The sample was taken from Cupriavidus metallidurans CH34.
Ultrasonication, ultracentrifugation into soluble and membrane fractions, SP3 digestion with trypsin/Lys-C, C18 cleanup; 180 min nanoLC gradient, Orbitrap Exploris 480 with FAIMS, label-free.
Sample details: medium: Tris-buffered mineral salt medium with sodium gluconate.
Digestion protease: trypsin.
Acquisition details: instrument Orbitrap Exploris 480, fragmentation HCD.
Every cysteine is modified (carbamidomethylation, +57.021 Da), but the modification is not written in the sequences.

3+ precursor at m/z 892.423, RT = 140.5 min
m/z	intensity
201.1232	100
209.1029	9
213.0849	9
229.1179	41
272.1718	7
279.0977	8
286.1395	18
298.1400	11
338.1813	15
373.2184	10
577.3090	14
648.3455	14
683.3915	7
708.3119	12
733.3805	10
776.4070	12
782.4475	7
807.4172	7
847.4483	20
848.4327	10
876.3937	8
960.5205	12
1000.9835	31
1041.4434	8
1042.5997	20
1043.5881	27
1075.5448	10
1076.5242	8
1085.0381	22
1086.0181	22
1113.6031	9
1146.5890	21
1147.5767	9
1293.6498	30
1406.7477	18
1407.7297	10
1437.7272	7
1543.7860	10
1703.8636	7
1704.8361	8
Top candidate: DLYDPAPAECHLFADLAQAGFTPR - very strong, 99%
Theoretical neutral mass: 2674.2486 Da | Explained intensity: 67% | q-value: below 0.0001 | Protein match: Endoglucanase involved in cellulose biosynthesis (bcsG, Q1LL40) | Position in protein: 256-279 | Precursor neutral mass: 2674.247 Da | Residues whose order the peaks leave open: D1-L2, Y3-D4, P5-A6, P7-E9, G20-F21, P23-R24
Peak assignments:
* 201.12 = a2
* 213.08 = int. DP
* 229.12 = b2
* 272.17 = y2
* 279.10 = int. YD
* 298.14 = int. PAE
* 373.22 = y3
* 577.31 = y5
* 648.35 = y6
* 708.31 = int. PAECHL
* 776.41 = y7
* 847.45 = y8
* 960.52 = y9
* 1000.98 = y18^2+
* 1075.54 = y10
* 1076.52 = y20-NH3^2+
* 1085.04 = y20^2+
* 1146.59 = y11
* 1293.65 = y12
* 1406.75 = y13
* 1543.79 = y14
* 1703.86 = y15